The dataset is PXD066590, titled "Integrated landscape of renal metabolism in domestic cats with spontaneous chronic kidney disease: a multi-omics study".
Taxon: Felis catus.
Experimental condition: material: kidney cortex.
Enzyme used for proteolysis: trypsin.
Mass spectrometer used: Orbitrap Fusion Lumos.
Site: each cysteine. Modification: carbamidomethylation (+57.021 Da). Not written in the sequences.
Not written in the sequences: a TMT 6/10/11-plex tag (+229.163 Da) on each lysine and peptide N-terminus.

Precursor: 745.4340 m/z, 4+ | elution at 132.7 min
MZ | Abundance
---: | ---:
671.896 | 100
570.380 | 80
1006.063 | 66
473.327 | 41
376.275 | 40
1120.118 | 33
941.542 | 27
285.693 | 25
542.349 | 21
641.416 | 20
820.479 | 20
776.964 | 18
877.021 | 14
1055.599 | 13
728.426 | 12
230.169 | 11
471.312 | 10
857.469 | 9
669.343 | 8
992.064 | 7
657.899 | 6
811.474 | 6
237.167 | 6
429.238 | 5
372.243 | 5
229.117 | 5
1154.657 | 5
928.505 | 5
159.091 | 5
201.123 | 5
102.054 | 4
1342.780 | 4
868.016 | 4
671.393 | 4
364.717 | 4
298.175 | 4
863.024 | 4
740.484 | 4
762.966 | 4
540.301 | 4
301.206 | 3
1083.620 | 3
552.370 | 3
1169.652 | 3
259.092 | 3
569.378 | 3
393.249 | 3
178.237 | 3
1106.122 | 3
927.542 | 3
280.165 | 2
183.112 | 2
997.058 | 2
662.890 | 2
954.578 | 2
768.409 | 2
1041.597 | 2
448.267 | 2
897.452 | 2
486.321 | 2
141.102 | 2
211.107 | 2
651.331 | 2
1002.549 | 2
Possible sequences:
  AAVAWEAGKPLSIEEVEVAPPK | 99%
PTMs: only the fixed ones; Matched intensity: 90%; Bonds covered: 19 of 21; Protein: S-(hydroxymethyl)glutathione dehydrogenase (ADH5, A0ABI7ZZ88); Protein positions: 10-31; Species: Felis catus; Observed mass: 2977.707 Da; Residues whose order the peaks leave open: G8-K9, P10-L11
Fragment ions: 376.275 = y(1); 473.327 = y(2); 237.167 = y(2)++; 570.380 = y(3); 285.693 = y(3)++; 641.416 = y(4); 740.484 = y(5); 301.206 = b(1); 372.243 = b(2); 471.312 = b(3); 542.349 = b(4); 728.426 = b(5); 857.469 = b(6); 928.505 = b(7); 1342.780 = b(9); 671.896 = b(9)++; 776.964 = b(11)++; 820.479 = b(12)++; 877.021 = b(13)++; 941.542 = b(14)++; 1006.063 = b(15)++; 1055.599 = b(16)++; 1120.118 = b(17)++; 1169.652 = b(18)++; 552.370 = y(3)-H2O; 662.890 = b(9)-H2O++; 811.474 = b(12)-H2O++; 868.016 = b(13)-H2O++; 997.058 = b(15)-H2O++; 183.112 = internal LS-H2O; 201.123 = internal LS; 211.107 = internal EV-H2O; 229.117 = internal EV; 259.092 = internal EE; 280.165 = internal PLS-H2O; 298.175 = internal PLS; 486.321 = internal AGK; 540.301 = internal PLSIE; 669.343 = internal PLSIEE; 102.054 = immonium E; 159.091 = immonium W; 230.169 = tag ion